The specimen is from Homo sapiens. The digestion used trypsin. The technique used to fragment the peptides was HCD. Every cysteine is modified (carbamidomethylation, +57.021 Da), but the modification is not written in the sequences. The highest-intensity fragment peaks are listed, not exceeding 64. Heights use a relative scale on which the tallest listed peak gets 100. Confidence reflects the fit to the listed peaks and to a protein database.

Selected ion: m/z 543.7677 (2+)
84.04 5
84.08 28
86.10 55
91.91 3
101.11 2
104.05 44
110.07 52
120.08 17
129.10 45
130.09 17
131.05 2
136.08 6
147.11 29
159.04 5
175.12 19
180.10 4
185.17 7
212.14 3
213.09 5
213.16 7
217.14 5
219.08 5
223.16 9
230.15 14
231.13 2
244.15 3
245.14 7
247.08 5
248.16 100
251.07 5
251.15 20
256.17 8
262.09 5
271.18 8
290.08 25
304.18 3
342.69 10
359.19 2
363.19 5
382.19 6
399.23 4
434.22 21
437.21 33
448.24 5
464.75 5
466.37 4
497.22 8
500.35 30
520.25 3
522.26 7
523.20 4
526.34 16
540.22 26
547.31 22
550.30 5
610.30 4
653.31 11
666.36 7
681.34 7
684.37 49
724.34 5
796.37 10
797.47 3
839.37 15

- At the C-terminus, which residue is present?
  Lysine, i.e. K.

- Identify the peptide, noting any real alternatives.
  (carb)-DMIHIADTK
Match probability: 99%
Alternatives: none

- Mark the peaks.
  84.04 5 ?
84.08 28 K-NH3 immonium
86.10 55 L/I immonium
91.91 3 ?
101.11 2 K immonium
104.05 44 M immonium
110.07 52 H immonium
120.08 17 ?
129.10 45 y1-H2O
130.09 17 y1-NH3
131.05 2 a1
136.08 6 ?
147.11 29 y1
159.04 5 b1
175.12 19 ?
180.10 4 ?
185.17 7 ?
212.14 3 ?
213.09 5 ?
213.16 7 ?
217.14 5 ?
219.08 5 ?
223.16 9 int. IH-CO
230.15 14 y2-H2O
231.13 2 y2-NH3
244.15 3 ?
245.14 7 ?
247.08 5 ?
248.16 100 y2
251.07 5 ?
251.15 20 int. IH
256.17 8 ?
262.09 5 a2
271.18 8 ?
290.08 25 b2
304.18 3 ?
342.69 10 y6++
359.19 2 ?
363.19 5 y3
382.19 6 int. MIH
399.23 4 y7++
434.22 21 y4
437.21 33 int. HIAD
448.24 5 ?
464.75 5 y8++
466.37 4 ?
497.22 8 ?
500.35 30 ?
520.25 3 ?
522.26 7 ?
523.20 4 ?
526.34 16 ?
540.22 26 b4
547.31 22 y5
550.30 5 ?
610.30 4 ?
653.31 11 b5
666.36 7 y6-H2O
681.34 7 ?
684.37 49 y6
724.34 5 b6
796.37 10 ?
797.47 3 ?
839.37 15 b7

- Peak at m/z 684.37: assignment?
  m/z 684.37 is due to y6, that is, the last 6 residues (HIADTK), charge 1+.